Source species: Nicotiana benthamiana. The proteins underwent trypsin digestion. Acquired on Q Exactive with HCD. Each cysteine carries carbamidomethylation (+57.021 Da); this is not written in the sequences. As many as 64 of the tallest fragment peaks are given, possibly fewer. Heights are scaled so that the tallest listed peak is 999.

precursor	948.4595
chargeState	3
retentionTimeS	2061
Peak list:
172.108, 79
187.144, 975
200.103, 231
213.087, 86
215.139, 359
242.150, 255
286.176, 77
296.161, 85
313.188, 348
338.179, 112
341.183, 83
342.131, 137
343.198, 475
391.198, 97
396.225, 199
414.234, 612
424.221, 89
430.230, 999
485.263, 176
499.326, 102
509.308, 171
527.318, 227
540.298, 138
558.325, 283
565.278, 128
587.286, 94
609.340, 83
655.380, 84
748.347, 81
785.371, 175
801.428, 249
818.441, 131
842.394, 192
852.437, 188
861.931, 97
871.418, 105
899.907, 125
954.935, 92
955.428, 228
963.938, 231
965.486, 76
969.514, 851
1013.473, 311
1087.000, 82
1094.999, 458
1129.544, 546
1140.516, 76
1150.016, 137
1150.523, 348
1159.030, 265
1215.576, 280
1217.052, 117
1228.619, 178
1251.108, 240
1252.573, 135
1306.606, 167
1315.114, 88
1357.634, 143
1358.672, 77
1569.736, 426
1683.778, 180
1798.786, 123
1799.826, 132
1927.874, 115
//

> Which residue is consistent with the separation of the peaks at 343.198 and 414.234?
The separation is 71.036, consistent with alanine (A) at residue mass 71.037.

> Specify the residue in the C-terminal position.
K, lysine.

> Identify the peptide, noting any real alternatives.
{"TLQALQYVQDNPDEVCPAGWKPGEK": "99%"}

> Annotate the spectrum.
172.11 = int. QA-CO; 187.14 = a2; 200.10 = int. QA; 213.09 = int. PD; 215.14 = b2; 242.15 = int. LQ; 313.19 = int. LQA; 342.13 = int. PDE; 343.20 = b3; 391.20 = int. QYV; 396.23 = b4-H2O; 414.23 = b4; 430.23 = y4; 485.26 = y9 2+; 499.33 = a5; 509.31 = b5-H2O; 527.32 = b5; 558.33 = y5; 565.28 = y10 2+; 655.38 = b6; 785.37 = y14 2+; 801.43 = y7; 818.44 = b7; 842.39 = y15 2+; 899.91 = y16 2+; 954.94 = y17-H2O 2+; 955.43 = y17-NH3 2+; 963.94 = y17 2+; 969.51 = y9; 1013.47 = y18 2+; 1095.00 = y19 2+; 1129.54 = y10; 1150.02 = y20-H2O 2+; 1150.52 = y20-NH3 2+; 1159.03 = y20 2+; 1215.58 = y21 2+; 1228.62 = y11; 1306.61 = y23-NH3 2+; 1315.11 = y23 2+; 1569.74 = y14; 1683.78 = y15

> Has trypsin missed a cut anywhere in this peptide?
None.

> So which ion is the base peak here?
The signal at m/z 430.230 corresponds to y4, namely the last 4 residues (PGEK), charge 1+.